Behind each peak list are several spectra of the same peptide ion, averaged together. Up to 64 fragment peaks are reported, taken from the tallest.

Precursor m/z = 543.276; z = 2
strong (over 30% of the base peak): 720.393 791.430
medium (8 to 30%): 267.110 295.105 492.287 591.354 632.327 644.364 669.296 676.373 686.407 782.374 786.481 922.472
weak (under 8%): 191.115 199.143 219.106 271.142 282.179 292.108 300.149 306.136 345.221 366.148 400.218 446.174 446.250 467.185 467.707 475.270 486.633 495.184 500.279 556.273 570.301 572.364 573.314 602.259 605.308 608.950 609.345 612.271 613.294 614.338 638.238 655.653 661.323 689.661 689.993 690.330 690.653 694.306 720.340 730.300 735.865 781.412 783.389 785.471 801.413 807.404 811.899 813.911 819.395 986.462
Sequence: YMAEVFAVR (confidence 99%)
Mods: none | Molecular formula: C50H76N12O13S | Intensity explained: 51% | Bond coverage: 6 of 8 | Order taken from the database: A7-R9
Interpreted peaks: y3 at 345.221 | y4 at 492.287 | y5 at 591.354 | y6 at 720.393 | y7 at 791.430 | y8 at 922.472 | b2 at 295.105 | b3 at 366.148 | b4 at 495.184 | a2 at 267.110 | a4 at 467.185 | internal FA-CO at 191.115 | internal FA at 219.106 | internal AEV at 300.149

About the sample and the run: The sample was obtained from Zea mays. Fragment ions were generated by CID.